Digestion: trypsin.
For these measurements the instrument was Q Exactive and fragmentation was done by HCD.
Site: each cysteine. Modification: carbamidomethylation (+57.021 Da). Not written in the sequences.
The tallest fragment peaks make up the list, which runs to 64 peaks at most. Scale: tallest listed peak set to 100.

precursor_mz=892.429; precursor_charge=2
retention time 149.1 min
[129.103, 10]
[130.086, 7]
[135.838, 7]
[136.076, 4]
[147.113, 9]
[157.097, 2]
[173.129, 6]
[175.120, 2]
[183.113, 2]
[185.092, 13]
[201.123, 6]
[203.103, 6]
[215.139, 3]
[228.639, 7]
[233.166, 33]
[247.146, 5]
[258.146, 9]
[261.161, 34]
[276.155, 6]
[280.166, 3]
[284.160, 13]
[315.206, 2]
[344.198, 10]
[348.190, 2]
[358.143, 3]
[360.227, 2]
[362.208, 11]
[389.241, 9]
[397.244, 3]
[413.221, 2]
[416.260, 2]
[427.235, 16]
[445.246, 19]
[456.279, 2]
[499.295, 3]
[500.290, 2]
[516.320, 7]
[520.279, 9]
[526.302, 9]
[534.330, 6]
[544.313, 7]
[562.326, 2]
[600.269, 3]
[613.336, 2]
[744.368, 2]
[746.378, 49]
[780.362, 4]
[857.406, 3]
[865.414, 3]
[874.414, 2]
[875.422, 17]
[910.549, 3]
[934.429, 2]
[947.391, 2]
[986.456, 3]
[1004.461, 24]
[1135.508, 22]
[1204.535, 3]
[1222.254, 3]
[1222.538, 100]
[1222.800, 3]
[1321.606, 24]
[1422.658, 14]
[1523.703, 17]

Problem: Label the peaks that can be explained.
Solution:
147.113  y1
276.155  y2
389.241  y3
520.279  y4
746.378  y6
875.422  y7
1004.461  y8
1135.508  y9
1222.538  y10
1321.606  y11
1422.658  y12
1523.703  y13
261.161  b2
362.208  b3
562.326  b5
129.103  y1-H2O
130.086  y1-NH3
258.146  y2-H2O
857.406  y7-H2O
986.456  y8-H2O
1204.535  y10-H2O
344.198  b3-H2O
445.246  b4-H2O
544.313  b5-H2O
233.166  a2
534.330  a5
173.129  internal TV-CO
183.113  internal TV-H2O
185.092  internal TT-H2O
201.123  internal TV
203.103  internal TT
215.139  internal LT
358.143  internal PEM
600.269  internal PEMLE

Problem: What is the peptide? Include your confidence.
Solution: FLTTVSMEQ[Deamidated]PEMLEK (firm)

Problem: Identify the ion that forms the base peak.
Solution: m/z: 1222.538 | Ion: y10 | Description: the last 10 residues (SMEQPEMLEK), charge 1+

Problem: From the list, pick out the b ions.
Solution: b2, b3 and b5.

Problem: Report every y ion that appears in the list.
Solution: y1, y2, y3, y4, y6, y7, y8, y9, y10, y11, y12 and y13.